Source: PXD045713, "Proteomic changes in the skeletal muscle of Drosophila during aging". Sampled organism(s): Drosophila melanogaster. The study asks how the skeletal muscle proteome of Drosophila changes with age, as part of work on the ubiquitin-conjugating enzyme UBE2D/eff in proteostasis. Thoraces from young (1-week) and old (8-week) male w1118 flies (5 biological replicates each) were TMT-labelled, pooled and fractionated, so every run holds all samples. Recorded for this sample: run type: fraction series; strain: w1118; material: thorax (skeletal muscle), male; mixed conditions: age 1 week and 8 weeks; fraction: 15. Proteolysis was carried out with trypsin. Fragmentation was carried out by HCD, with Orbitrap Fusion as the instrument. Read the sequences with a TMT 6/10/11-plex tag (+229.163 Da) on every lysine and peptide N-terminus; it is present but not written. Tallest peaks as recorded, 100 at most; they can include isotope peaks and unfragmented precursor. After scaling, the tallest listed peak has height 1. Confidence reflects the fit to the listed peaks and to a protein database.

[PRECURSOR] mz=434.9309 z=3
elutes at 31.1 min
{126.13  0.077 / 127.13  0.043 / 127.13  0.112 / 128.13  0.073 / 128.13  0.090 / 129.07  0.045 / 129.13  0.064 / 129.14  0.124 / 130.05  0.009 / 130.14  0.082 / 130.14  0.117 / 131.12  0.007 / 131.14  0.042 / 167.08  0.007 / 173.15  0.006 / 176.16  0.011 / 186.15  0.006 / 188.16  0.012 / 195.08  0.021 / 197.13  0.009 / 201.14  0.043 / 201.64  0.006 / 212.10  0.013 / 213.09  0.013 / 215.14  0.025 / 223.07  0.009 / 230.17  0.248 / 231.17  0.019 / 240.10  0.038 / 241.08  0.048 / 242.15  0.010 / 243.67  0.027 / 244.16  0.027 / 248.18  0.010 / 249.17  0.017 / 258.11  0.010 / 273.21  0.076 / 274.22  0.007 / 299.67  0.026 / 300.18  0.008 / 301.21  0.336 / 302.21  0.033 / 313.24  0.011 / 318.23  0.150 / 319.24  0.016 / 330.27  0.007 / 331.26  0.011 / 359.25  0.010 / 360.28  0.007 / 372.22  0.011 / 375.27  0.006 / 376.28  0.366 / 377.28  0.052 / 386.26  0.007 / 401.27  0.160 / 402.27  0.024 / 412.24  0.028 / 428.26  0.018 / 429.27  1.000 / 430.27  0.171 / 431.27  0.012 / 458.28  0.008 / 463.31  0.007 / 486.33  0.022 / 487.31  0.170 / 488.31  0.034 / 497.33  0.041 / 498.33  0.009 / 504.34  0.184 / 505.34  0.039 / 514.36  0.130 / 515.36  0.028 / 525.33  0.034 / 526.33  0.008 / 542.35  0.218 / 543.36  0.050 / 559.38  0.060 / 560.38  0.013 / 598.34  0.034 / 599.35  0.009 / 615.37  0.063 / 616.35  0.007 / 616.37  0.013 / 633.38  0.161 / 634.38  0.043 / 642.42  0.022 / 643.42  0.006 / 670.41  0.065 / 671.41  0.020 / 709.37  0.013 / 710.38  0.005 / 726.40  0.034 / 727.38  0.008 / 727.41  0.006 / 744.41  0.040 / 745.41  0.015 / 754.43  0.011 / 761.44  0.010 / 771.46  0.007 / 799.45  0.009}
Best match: AQLQEQK 99%
Modified residues: only the fixed ones
Mass error: -0.0 ppm
Bond coverage: 6 of 6
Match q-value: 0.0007
Species: Drosophila melanogaster
Precursor neutral mass: 1301.771 Da
Order taken from the database: none
Peaks accounted for: 376.28 -> y(1)+ | 504.34 -> y(2)+ | 633.38 -> y(3)+ | 761.44 -> y(4)+ | 301.21 -> b(1)+ | 429.27 -> b(2)+ | 542.35 -> b(3)+ | 670.41 -> b(4)+ | 799.45 -> b(5)+ | 359.25 -> y(1)-NH3+ | 486.33 -> y(2)-H2O+ | 487.31 -> y(2)-NH3+ | 244.16 -> y(2)-NH3++ | 615.37 -> y(3)-H2O+ | 616.35 -> y(3)-NH3+ | 744.41 -> y(4)-NH3+ | 372.22 -> y(4)-H2O++ | 412.24 -> b(2)-NH3+ | 525.33 -> b(3)-NH3+ | 273.21 -> a(1)+ | 401.27 -> a(2)+ | 514.36 -> a(3)+ | 642.42 -> a(4)+ | 771.46 -> a(5)+ | 240.10 -> QE-H2O internal | 242.15 -> QL internal | 258.11 -> QE internal | 230.17 -> tag ion | 126.13 -> reporter | 127.13 -> reporter | 127.13 -> reporter | 128.13 -> reporter | 128.13 -> reporter | 129.13 -> reporter | 129.14 -> reporter | 130.14 -> reporter | 130.14 -> reporter | 131.14 -> reporter | 231.17 -> tag ion 13C | 274.22 -> a(1)+ 13C | 302.21 -> b(1)+ 13C | 377.28 -> y(1)+ 13C | 402.27 -> a(2)+ 13C | 430.27 -> b(2)+ 13C | 431.27 -> b(2)+ 13C2 | 488.31 -> y(2)-NH3+ 13C | 505.34 -> y(2)+ 13C | 515.36 -> a(3)+ 13C | 526.33 -> b(3)-NH3+ 13C | 543.36 -> b(3)+ 13C | 616.37 -> y(3)-H2O+ 13C | 634.38 -> y(3)+ 13C | 643.42 -> a(4)+ 13C | 671.41 -> b(4)+ 13C | 745.41 -> y(4)-NH3+ 13C